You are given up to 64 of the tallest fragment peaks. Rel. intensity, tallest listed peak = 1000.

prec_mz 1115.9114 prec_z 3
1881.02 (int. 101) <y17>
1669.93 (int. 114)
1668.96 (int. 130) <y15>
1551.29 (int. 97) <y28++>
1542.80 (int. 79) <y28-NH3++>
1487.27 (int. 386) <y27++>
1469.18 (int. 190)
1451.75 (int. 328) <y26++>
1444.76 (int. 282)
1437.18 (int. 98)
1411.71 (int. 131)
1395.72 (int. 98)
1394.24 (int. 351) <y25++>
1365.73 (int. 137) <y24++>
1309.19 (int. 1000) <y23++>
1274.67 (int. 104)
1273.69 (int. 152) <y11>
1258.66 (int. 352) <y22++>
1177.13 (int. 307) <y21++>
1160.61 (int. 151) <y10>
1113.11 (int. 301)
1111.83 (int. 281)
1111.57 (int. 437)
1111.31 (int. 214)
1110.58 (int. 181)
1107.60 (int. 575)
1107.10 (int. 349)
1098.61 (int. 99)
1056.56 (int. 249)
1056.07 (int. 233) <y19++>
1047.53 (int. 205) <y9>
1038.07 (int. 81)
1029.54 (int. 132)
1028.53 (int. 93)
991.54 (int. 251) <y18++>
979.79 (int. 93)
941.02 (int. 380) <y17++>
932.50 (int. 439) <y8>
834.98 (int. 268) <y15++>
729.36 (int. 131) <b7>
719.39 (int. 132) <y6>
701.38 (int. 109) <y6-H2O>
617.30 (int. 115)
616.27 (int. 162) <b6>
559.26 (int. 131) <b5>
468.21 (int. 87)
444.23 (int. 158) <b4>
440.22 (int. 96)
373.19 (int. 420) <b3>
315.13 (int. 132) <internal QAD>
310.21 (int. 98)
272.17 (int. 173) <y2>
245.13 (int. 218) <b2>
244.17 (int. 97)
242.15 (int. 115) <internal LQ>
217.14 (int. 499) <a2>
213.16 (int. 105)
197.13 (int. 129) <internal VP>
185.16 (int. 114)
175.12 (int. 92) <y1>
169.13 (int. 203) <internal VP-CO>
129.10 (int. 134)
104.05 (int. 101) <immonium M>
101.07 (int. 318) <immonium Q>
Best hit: MLQADGITYEIETPDGPLKLLDNVSFNVPR
Match confidence: 99%
Mods: none
Molecular formula: C149H237N37O48S
Theoretical neutral mass: 3344.6962 Da
Error: +4.8 ppm
Share of listed intensity explained: 63%
Cleavages seen: 19 of 29
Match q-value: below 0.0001
Source protein: ABC transporter related (Amuc_0963, B2UQR0)
Residues: 1-30
Organism: Akkermansia muciniphila
Measured neutral mass: 3344.712 Da

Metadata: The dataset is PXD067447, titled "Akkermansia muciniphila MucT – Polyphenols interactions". Sample organism: Akkermansia muciniphila ATCC BAA-835. Sample details: strain: MucT (ATCC BAA-835); material: cells; medium: basal medium; treatment: vehicle control; time: 12 h. Protease: trypsin. Fragmentation was carried out by HCD, with Orbitrap Exploris 480 as the instrument.